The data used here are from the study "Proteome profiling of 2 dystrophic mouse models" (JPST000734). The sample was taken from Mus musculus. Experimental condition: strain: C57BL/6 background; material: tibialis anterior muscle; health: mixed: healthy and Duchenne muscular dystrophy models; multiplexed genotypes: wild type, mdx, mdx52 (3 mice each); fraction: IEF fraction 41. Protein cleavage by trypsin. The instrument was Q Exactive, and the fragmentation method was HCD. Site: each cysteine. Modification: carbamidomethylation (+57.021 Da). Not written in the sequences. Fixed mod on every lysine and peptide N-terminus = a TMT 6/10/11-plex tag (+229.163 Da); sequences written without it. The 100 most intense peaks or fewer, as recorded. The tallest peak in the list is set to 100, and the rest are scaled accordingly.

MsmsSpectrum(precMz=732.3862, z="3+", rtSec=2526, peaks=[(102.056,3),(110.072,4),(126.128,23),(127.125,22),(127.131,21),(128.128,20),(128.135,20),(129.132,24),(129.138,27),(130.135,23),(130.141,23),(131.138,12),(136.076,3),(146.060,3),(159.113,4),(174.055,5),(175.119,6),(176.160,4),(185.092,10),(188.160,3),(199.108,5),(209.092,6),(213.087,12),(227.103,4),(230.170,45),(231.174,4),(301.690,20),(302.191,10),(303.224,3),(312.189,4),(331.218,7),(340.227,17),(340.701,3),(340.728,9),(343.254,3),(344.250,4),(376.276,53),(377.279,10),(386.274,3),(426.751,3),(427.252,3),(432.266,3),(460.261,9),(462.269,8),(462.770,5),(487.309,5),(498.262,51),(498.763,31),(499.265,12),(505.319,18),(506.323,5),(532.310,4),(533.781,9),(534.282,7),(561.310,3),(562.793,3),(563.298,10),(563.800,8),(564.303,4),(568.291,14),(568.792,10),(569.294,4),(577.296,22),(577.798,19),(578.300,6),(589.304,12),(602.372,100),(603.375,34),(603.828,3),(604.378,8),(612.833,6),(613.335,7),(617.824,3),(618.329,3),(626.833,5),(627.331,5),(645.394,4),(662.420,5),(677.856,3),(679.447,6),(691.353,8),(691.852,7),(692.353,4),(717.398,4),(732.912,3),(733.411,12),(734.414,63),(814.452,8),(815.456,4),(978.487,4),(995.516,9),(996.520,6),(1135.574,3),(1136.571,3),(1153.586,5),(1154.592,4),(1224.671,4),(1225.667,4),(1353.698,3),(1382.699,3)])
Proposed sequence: RYLW(diox)DASVEPDPEK, 90%
PTMs: dioxidation on W4
Chemical formula: C93[13C]8H153N21[15N]2O31
Monoisotopic mass: 2194.1312 Da
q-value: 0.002
Protein match: NADH dehydrogenase [ubiquinone] 1 beta subcomplex subunit 7 (Ndufb7, Q9CR61)
Protein's organism: Mus musculus
Neutral mass: 2194.137 Da
Order not shown by the fragments: Y2-L3, W4-D5
Peaks accounted for: 102.06: imm. E, 126.13: reporter, 127.13: reporter, 127.13: reporter, 128.13: reporter, 128.14: reporter, 129.13: reporter, 129.14: reporter, 130.14: reporter, 130.14: reporter, 131.14: reporter, 136.08: imm. Y, 185.09: internal PD-CO, 199.11: internal EP-CO, 209.09: internal EP-H2O, 213.09: internal PD, 227.10: internal EP, 230.17: cleaved tag, 231.17: cleaved tag M+1, 301.69: y3^2, 302.19: y3^2 M+1, 376.28: y1, 377.28: y1 M+1, 386.27: b1, 487.31: y2-H2O, 498.26: b5^2, 498.76: b5^2 M+1, 499.27: b5^2 M+2, 505.32: y2, 506.32: y2 M+1, 532.31: b2-NH3, 533.78: b6^2, 534.28: b6^2 M+1, 568.29: b7-H2O^2, 568.79: b7-H2O^2 M+1, 569.29: b7-H2O^2 M+2, 577.30: b7^2, 577.80: b7^2 M+1, 578.30: b7^2 M+2, 602.37: y3, 603.38: y3 M+1, 604.38: y3 M+2, 617.82: b8-H2O^2, 618.33: b8-H2O^2 M+1, 626.83: b8^2, 627.33: b8^2 M+1, 645.39: b3-NH3, 662.42: b3, 691.35: b9^2, 691.85: b9^2 M+1, 692.35: b9^2 M+2, 717.40: y4, 814.45: y5, 815.46: y5 M+1, 978.49: b5-NH3, 995.52: b5, 996.52: b5 M+1, 1135.57: b7-H2O, 1136.57: b7-H2O M+1, 1153.59: b7, 1154.59: b7 M+1